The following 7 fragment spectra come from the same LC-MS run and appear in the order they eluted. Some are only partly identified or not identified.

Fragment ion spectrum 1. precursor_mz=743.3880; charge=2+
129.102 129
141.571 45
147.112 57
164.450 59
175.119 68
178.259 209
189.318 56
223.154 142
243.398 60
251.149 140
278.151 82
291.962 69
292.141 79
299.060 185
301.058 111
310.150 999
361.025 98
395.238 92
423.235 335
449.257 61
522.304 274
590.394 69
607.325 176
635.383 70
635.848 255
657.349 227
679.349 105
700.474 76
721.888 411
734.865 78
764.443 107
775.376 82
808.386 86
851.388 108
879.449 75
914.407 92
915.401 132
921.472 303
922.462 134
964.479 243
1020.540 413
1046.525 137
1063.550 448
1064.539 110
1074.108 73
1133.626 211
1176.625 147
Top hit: TAHIVLEDGTK(carb)MK [good, 90%]
Elemental formula: C63H108N18O21S
Share of listed intensity explained: 55%
Bond coverage: 10 of 12
Residues whose order the peaks leave open: T1-A2, G9-T10
Ion assignments:
310.150  b3
1063.550  y9
423.235  b4
522.304  b5
964.479  y8
657.349  y11++
607.325  y5
1176.625  y10
223.154  int HI-CO
251.149  int HI
1046.525  y9-NH3
129.102  y1-H2O
851.388  y7
764.443  b7
395.238  a4
278.151  y2
292.141  b3-H2O
734.865  p-NH3++
879.449  b8
635.383  b6
449.257  y3
147.112  y1

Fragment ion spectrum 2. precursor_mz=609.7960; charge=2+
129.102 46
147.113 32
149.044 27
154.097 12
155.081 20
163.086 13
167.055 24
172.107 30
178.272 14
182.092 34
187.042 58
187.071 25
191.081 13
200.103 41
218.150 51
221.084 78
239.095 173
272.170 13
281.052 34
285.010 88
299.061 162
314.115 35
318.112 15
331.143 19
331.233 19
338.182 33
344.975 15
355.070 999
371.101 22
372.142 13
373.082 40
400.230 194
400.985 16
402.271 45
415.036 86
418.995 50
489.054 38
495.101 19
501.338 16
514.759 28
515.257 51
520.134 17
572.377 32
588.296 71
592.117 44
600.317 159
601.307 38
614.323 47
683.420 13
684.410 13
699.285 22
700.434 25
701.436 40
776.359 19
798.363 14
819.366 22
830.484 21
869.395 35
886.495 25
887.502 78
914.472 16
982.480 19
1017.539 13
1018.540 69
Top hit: (carb)-FNDGKVDPAGR [tentative, 40%]
Ion assignments:
400.230  y4
515.257  y5
614.323  y6
514.759  y10++
819.366  b7
914.472  y9
163.086  a1
191.081  b1

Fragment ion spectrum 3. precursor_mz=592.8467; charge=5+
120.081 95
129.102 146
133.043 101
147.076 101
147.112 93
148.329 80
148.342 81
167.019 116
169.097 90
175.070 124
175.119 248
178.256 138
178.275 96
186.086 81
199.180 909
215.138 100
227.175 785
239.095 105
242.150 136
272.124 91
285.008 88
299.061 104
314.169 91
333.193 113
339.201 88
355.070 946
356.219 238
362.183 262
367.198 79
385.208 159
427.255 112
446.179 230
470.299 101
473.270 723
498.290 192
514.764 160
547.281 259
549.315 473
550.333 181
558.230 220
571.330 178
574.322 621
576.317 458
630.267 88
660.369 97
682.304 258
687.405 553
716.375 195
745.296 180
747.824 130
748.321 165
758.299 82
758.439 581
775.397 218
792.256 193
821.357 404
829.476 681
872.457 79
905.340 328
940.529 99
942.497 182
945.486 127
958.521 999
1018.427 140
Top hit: REC(cam)PSDEC(cam)GAGVFMGSHFDRHYC(cam)GK with an M+1 precursor [good, 90%]
Elemental formula: C122H179N39O40S4
Share of listed intensity explained: 13%
Bond coverage: 8 of 24
Residues whose order the peaks leave open: R1-C3, E7-V12, G15-G24
Ion assignments:
821.357  y13++
682.304  y11++
446.179  b3
745.296  b6
748.321  y12++ M+1
129.102  y1-H2O
747.824  y12++
133.043  C(cam) immonium
120.081  F immonium
147.112  y1
272.124  b4++
630.267  b5

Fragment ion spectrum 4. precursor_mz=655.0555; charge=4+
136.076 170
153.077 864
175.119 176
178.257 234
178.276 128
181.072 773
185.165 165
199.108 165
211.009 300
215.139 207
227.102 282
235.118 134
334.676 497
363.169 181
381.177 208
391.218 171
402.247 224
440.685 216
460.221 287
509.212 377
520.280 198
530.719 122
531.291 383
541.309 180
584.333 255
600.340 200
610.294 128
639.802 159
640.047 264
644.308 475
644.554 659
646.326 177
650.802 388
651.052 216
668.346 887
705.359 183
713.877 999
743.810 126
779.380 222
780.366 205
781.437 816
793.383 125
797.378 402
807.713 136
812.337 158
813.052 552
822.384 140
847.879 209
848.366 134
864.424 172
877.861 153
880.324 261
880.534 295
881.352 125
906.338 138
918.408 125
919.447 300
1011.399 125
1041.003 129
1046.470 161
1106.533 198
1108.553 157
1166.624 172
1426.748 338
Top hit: (carb)-HPEMADQAHMPYTNAVIHEVQR [speculative, 25%]
Ion assignments:
713.877  y12++
668.346  y5
153.077  a1
781.437  y6
181.072  b1
813.052  y21+++
334.676  y5++
650.802  p-NH3++++
531.291  y4
1426.748  y12
227.102  int PE
402.247  y3
651.052  p-NH3++++ M+1
705.359  y12-NH3++
175.119  y1
1166.624  y10
391.218  y6++
136.076  Y immonium
199.108  int PE-CO
906.338  b8-NH3
530.719  b9++

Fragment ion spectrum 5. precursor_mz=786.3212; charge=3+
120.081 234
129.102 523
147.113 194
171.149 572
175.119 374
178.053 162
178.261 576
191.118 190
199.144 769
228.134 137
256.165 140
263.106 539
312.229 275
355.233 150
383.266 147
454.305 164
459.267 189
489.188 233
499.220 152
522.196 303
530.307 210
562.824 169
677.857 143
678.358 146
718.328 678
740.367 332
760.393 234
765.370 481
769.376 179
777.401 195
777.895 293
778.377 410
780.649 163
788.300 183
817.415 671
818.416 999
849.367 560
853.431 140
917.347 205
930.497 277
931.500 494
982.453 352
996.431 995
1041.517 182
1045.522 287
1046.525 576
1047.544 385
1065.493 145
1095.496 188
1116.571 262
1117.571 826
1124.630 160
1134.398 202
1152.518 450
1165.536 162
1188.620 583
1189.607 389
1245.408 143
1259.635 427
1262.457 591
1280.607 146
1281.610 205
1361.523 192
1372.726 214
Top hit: (carb)-REC(cam)PSDEC(cam)GAGVFMGSHFDR [fair, 75%]
Ion assignments:
996.431  y8
718.328  y6
1262.457  b11
849.367  y7
1152.518  y10
175.119  y1
120.081  F immonium
489.188  b3
917.347  b7
1134.398  b9
1361.523  b12
1095.496  y9
788.300  b6
780.649  p-NH3+++
228.134  int AGV

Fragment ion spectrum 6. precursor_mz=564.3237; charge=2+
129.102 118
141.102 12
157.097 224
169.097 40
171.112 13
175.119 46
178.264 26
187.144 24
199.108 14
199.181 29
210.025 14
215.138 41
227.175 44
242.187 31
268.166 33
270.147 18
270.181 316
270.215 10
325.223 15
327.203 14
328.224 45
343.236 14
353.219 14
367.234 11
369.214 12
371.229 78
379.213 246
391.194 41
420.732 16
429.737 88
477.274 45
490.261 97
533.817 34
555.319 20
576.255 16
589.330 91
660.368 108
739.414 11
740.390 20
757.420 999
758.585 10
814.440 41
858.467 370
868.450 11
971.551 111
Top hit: (carb)-LITPAVVSER [good, 85%]
Elemental formula: C49H86N14O16
Share of listed intensity explained: 92%
Bond coverage: 8 of 9
Residues whose order the peaks leave open: S8-E9
Ion assignments:
757.420  y7
858.467  y8
270.181  b2
379.213  y7++
157.097  b1
129.102  a1
971.551  y9
660.368  y6
490.261  y4
589.330  y5
429.737  y8++
371.229  b3
175.119  y1
477.274  y9-H2O++
391.194  y3
215.138  int IT
169.097  int PA
268.166  int PAV
242.187  a2
187.144  int IT-CO
740.390  y7-NH3
555.319  p-H2O++
270.147  int TPA
420.732  y8-H2O++
199.108  int TP
353.219  b3-H2O
343.236  a3
171.112  int AV
141.102  int PA-CO
369.214  int TPAV
367.234  int PAVV
739.414  y7-H2O

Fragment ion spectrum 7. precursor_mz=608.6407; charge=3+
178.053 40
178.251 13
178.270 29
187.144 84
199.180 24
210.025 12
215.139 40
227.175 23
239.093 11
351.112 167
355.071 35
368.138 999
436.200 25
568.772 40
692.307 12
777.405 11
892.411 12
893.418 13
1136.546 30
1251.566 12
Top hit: TIILMDPFDDDLMKR with an M+1 precursor [good, 90%]
Elemental formula: C80H131N19O25S2
Share of listed intensity explained: 15%
Bond coverage: 5 of 14
Residues whose order the peaks leave open: T1-I2, I3-M5, P7-F8, D10-R15
Ion assignments:
187.144  a2
215.139  b2
568.772  y9++
1136.546  y9
893.418  y7 M+1
1251.566  y10
892.411  y7
777.405  y6

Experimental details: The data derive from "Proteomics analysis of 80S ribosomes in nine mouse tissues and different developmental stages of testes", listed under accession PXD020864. The sample comes from Mus musculus. Recorded for this sample: material: liver; time: adult; extract: 80S ribosome (monosome) proteins. The protein sample was treated with trypsin for digestion. Run on Orbitrap Fusion Lumos, fragmented with HCD.